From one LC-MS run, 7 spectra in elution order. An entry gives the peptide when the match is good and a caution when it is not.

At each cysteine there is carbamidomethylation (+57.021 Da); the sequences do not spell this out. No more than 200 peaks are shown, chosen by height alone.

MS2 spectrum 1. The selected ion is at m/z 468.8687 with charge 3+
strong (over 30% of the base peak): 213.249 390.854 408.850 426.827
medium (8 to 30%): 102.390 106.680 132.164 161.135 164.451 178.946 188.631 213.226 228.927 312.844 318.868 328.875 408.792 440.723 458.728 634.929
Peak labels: -
Sequence: unassigned

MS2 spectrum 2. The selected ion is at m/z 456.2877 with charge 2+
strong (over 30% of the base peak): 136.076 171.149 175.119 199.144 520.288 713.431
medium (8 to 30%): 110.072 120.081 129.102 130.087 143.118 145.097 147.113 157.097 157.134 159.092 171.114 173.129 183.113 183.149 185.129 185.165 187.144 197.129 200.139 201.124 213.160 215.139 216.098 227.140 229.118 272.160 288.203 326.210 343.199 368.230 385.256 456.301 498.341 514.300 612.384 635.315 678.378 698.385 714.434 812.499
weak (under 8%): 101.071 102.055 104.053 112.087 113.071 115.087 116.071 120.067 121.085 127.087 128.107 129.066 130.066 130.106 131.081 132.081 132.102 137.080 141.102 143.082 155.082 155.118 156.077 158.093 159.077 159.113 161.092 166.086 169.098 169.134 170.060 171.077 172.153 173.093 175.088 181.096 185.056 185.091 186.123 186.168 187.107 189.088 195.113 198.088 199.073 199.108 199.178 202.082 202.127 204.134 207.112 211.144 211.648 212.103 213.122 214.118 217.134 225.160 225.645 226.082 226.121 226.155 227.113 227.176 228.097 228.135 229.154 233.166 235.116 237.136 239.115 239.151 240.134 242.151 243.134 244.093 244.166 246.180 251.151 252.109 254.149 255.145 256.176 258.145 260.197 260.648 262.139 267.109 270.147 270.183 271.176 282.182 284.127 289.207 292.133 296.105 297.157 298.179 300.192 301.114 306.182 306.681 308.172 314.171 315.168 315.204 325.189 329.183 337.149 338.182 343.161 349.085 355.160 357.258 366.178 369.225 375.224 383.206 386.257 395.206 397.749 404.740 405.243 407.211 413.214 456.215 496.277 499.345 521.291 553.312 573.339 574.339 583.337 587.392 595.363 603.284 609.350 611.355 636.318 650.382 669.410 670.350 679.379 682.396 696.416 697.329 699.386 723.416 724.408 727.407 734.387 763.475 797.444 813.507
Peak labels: 175.119 y1 +R, 288.203 y2 +I, 385.256 y3 +P, 498.341 y4 +L, 612.384 y5 +N, 713.431 y6 +T, 812.499 y7 +V, 199.144 b2 +VV, 300.192 b3 +T, 158.093 y1-NH3, 271.176 y2-NH3, 368.230 y3-NH3, 298.179 y5-NH3++, 397.749 y7-H2O++, 282.182 b3-H2O, 171.149 a2, 297.157 int. VTN-H2O, 315.168 int. VTN, 325.189 int. NLP, 329.183 int. TNL, 112.087 Imm-R-NH3, 172.153 a2 iso1, 289.207 y2 iso1, 386.257 y3 iso1, 499.345 y4 iso1, 714.434 y6 iso1, 813.507 y7 iso1
Sequence: VVTNLPIR (prob. 99%)
Formula: C41H74N12O11
Calculated monoisotopic mass: 910.5600 Da
Intensity explained: 28%
Organism: Saccharomyces cerevisiae

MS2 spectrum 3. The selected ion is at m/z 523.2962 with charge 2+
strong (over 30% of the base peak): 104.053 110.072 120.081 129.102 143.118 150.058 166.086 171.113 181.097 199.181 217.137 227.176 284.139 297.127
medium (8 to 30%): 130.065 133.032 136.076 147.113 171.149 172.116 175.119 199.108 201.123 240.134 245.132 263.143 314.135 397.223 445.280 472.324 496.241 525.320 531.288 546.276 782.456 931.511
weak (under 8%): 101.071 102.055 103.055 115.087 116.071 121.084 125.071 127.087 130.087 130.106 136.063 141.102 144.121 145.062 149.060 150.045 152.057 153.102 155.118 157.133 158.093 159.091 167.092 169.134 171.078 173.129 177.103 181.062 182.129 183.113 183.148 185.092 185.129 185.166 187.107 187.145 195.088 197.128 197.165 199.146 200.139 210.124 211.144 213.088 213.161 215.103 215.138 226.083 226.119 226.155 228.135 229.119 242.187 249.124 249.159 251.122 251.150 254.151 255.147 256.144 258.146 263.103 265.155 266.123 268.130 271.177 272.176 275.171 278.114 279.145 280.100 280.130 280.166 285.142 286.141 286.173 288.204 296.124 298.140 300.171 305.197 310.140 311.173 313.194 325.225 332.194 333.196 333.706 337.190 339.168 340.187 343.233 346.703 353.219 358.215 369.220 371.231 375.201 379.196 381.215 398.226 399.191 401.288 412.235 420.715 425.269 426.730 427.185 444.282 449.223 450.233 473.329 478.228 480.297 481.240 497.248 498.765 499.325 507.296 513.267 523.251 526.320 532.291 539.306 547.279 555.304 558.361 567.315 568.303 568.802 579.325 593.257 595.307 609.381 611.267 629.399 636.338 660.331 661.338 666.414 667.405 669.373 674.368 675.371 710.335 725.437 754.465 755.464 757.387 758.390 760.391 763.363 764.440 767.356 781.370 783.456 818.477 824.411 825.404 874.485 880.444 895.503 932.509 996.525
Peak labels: -
Sequence: unidentified

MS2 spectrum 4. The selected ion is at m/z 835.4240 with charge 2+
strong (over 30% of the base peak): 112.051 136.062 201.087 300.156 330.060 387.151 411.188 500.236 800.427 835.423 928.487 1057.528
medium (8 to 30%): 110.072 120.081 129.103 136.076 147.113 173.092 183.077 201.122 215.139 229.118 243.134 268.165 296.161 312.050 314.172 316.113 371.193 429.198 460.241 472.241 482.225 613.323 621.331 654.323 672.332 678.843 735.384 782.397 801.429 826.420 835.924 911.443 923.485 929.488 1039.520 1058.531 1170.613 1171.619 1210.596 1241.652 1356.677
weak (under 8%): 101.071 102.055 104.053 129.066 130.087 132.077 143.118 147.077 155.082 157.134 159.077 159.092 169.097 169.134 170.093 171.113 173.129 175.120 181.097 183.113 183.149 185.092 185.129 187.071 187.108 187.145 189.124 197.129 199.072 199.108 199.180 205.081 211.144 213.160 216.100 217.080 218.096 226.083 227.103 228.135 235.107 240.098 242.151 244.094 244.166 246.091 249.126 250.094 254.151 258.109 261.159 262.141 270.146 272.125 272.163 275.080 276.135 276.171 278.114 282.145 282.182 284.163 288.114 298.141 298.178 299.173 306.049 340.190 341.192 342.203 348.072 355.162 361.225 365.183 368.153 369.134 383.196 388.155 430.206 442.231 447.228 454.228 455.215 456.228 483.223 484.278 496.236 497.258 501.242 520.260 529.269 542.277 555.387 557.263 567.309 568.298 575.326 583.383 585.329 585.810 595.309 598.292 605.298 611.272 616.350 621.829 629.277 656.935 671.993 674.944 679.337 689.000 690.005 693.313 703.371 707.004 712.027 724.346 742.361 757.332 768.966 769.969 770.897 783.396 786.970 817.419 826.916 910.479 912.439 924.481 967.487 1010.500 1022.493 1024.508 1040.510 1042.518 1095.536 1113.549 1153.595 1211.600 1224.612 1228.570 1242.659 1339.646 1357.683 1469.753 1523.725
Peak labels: -
Sequence: not identified

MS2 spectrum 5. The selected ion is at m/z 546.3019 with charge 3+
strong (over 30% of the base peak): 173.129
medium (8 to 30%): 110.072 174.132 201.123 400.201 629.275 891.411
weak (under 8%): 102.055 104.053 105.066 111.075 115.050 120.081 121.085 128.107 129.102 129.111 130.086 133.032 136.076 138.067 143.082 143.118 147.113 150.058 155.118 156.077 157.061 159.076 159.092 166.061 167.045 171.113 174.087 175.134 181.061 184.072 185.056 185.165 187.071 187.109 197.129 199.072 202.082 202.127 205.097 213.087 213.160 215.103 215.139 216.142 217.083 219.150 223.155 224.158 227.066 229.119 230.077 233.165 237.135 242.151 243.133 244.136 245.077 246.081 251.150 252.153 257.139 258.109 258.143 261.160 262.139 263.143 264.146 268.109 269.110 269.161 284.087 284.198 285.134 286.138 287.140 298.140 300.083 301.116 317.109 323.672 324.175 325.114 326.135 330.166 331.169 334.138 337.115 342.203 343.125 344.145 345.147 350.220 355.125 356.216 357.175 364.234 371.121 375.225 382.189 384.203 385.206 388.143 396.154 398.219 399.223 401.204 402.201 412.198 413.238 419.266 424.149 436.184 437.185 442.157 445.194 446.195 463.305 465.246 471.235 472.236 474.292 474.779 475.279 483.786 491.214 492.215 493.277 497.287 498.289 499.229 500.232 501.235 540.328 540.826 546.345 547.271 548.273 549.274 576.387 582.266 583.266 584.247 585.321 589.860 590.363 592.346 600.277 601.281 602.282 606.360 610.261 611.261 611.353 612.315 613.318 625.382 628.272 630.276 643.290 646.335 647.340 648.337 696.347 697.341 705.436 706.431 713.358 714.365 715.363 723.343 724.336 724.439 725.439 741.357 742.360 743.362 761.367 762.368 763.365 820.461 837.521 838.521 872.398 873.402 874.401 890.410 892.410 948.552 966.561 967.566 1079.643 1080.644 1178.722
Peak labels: 147.113 y1 +K, 262.139 y2 +D, 375.225 y3 +L, 474.292 y4 +V, 611.353 y5 +H, 724.439 y6 +L, 837.521 y7 +I, 419.266 y7++, 966.561 y8 +E, 483.786 y8++, 1079.643 y9 +L, 540.328 y9++, 1178.722 y10 +V, 589.860 y10++, 625.382 y11++ +A, 202.082 b2 +SN, 317.109 b3 +D, 388.143 b4 +A, 129.102 y1-H2O, 130.086 y1-NH3, 948.552 y8-H2O, 474.779 y8-H2O++, 184.072 b2-H2O, 185.056 b2-NH3, 300.083 b3-NH3, 371.121 b4-NH3, 442.157 b5-NH3, 174.087 a2, 102.055 Imm-E, 110.072 Imm-H, 111.075 Imm-H iso1, 475.279 y8-H2O++ iso1, 540.826 y9++ iso1, 590.363 y10++ iso1, 725.439 y6 iso1, 838.521 y7 iso1, 967.566 y8 iso1, 1080.644 y9 iso1
Sequence: SNDAAVLEILHVLDK (prob. 90%)
Formula: C72H121N19O24
Calculated monoisotopic mass: 1635.8832 Da
Intensity explained: 12%
Organism: Saccharomyces cerevisiae

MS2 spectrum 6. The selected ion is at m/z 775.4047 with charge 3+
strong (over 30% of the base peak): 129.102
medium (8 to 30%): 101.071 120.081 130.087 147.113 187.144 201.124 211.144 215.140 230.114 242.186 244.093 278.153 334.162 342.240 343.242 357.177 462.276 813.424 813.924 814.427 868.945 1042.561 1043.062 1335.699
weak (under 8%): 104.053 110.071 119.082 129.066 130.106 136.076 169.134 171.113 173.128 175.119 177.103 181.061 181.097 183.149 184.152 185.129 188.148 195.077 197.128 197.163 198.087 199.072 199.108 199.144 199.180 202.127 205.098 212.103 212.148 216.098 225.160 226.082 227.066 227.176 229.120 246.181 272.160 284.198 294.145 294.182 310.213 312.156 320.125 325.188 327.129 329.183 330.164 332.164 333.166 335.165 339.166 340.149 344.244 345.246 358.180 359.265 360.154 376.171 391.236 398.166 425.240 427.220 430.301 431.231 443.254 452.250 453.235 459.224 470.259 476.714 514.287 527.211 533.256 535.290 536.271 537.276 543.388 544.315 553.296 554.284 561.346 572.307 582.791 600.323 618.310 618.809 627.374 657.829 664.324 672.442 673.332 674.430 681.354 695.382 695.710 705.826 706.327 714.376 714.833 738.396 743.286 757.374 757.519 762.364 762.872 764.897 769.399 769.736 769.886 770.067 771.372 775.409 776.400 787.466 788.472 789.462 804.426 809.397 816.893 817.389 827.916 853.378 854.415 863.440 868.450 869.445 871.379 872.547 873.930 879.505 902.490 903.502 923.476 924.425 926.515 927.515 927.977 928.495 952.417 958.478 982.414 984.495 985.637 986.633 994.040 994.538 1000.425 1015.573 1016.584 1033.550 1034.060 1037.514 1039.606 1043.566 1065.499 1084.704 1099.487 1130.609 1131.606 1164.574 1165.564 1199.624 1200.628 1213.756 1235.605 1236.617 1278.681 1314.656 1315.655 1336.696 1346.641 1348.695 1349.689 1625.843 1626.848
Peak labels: 147.113 y1 +K, 278.153 y2 +M, 391.236 y3 +L, 462.276 y4 +A, 561.346 y5 +V, 674.430 y6 +L, 789.462 y7 +D, 926.515 y8 +H, 1039.606 y9 +L, 1199.624 y10 +C, 600.323 y10++, 1314.656 y11 +D, 657.829 y11++, 714.376 y12++ +I, 764.897 y13++ +T, 1625.843 y14 +P, 813.424 y14++, 927.977 y16++ +TQ, 244.093 b2 +QD, 357.177 b3 +L, 470.259 b4 +L, 129.102 y1-H2O, 130.087 y1-NH3, 544.315 y5-NH3, 804.426 y14-H2O++, 868.450 y15-H2O++, 868.945 y15-NH3++, 226.082 b2-H2O, 227.066 b2-NH3, 339.166 b3-H2O, 340.149 b3-NH3, 452.250 b4-H2O, 453.235 b4-NH3, 553.296 b5-H2O, 554.284 b5-NH3, 681.354 b6-H2O, 816.893 b14-H2O++, 873.930 b15-NH3++, 958.478 b17-H2O++, 101.071 a1, 216.098 a2, 329.183 a3, 769.399 parent-H2O+++, 775.409 parent+++, 284.198 int. LVA, 312.156 int. TID-H2O, 330.164 int. TID, 427.220 int. PTID, 443.254 int. DLLT, 104.053 Imm-M, 110.071 Imm-H, 130.106 y1-H2O iso1, 358.180 b3 iso1, 769.736 parent-H2O+++ iso1, 770.067 parent-H2O+++ iso2, 813.924 y14++ iso1, 814.427 y14++ iso2, 817.389 b14-H2O++ iso1, 869.445 y15-NH3++ iso1, 927.515 y8 iso1, 1200.628 y10 iso1, 1315.655 y11 iso1, 1626.848 y14 iso1
Sequence: QDLLTQPTIDCLHDLVALMK (prob. 99%)
Formula: C101H170N26O32S2
Calculated monoisotopic mass: 2323.1916 Da
Intensity explained: 45%
Organism: Saccharomyces cerevisiae

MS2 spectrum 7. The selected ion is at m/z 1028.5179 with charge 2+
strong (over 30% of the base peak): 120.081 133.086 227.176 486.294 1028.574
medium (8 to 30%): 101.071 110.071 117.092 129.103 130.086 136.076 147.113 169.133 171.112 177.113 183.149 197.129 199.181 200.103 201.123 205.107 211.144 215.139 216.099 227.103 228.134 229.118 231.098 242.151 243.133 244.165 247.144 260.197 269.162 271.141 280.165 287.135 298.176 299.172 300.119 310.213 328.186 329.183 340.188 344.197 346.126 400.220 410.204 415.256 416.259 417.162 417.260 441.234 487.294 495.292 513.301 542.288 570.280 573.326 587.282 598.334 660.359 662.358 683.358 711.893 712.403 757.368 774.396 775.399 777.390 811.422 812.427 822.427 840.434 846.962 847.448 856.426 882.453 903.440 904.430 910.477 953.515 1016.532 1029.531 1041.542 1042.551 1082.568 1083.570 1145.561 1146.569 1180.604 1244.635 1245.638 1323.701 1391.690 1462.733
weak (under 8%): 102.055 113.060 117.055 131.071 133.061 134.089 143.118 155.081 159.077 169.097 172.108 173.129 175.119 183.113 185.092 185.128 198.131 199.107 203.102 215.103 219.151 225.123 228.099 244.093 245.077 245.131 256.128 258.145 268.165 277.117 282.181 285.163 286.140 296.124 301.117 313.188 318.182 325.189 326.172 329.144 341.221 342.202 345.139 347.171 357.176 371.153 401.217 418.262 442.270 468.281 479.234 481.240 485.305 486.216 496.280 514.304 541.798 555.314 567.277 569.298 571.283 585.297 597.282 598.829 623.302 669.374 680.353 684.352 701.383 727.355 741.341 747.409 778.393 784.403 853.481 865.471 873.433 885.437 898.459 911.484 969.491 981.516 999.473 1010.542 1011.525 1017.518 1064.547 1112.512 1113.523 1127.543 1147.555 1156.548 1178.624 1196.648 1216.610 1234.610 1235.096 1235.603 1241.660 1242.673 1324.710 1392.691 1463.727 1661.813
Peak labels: -
Sequence: unknown

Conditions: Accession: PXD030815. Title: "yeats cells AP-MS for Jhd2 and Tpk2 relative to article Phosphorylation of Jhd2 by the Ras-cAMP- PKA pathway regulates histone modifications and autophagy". The specimen is from Saccharomyces cerevisiae. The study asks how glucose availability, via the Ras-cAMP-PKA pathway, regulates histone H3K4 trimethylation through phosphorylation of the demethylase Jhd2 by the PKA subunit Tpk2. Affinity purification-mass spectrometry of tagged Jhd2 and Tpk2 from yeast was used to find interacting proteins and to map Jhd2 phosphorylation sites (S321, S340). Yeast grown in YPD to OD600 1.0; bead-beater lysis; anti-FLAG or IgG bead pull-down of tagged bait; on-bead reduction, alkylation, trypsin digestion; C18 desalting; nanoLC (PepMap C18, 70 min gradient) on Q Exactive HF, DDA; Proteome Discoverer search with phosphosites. Protease used: trypsin. Mass spectrometer: Q Exactive HF. Fragmentation method: HCD.